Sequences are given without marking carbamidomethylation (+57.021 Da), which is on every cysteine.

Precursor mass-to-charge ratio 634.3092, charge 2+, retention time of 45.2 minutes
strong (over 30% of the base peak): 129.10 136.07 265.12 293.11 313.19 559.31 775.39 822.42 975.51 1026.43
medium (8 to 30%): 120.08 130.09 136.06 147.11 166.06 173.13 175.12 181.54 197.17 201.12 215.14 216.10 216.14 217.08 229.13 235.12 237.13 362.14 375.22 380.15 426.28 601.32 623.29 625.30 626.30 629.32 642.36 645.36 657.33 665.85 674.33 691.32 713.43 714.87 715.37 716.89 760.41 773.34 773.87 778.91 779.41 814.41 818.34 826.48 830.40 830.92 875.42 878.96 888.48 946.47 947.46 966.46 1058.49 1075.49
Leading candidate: YESLTDPSKLD
Probability correct: 0.99
Chemical formula: C55H86N12O22 | Monoisotopic mass: 1266.5980 Da | Intensity explained: 41% | Bonds covered: 6 of 10 | Precursor neutral mass: 1266.604 Da | Cleavage: one end was not made by the enzyme
Marked peaks: {"immonium Y": 136.07, "a2": 265.12, "b2": 293.11, "int PSK": 313.19, "b3-H2O": 362.14, "y3": 375.22, "b3": 380.15, "int PSKL": 426.28, "y5": 559.31, "precursor-H2O^2": 625.30, "y6": 674.33, "y7": 775.39, "y8": 888.48, "y9": 975.51}

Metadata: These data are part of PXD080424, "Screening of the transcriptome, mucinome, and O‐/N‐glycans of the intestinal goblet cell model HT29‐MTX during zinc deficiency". Sample origin: Homo sapiens. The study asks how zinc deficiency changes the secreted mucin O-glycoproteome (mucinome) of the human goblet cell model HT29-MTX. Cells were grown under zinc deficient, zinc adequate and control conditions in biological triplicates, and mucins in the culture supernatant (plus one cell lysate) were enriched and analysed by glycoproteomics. The peptides result from digestion with trypsin. Peptides were fragmented with HCD and the spectra were recorded on Orbitrap Eclipse.